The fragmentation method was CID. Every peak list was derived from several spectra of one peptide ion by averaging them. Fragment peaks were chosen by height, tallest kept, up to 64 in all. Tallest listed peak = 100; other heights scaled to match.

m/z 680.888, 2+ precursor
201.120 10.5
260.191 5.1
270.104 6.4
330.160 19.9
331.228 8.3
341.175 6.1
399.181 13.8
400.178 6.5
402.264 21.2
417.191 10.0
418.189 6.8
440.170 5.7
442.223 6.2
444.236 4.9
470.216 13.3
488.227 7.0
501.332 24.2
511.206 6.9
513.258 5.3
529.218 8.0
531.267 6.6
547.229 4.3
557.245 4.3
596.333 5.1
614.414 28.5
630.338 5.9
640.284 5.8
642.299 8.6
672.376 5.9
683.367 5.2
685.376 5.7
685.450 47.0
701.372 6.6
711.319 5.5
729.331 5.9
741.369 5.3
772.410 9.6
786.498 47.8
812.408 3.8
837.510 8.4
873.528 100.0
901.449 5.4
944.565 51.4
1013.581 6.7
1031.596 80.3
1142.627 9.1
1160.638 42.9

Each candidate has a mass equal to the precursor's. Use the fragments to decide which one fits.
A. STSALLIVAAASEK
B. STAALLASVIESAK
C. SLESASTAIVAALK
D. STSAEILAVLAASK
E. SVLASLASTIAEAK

SLESASTAIVAALK, listed as C.

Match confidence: 99%
Interpreted peaks: 201.120 [b2] | 260.191 [y2] | 330.160 [b3] | 331.228 [y3] | 399.181 [b4-H2O] | 400.178 [b4-H2O 13C] | 402.264 [y4] | 417.191 [b4] | 470.216 [b5-H2O] | 488.227 [b5] | 501.332 [y5] | 557.245 [b6-H2O] | 614.414 [y6] | 685.450 [y7] | 729.331 [b8-H2O] | 786.498 [y8] | 873.528 [y9] | 944.565 [y10] | 1013.581 [y11-H2O] | 1031.596 [y11] | 1142.627 [y12-H2O] | 1160.638 [y12]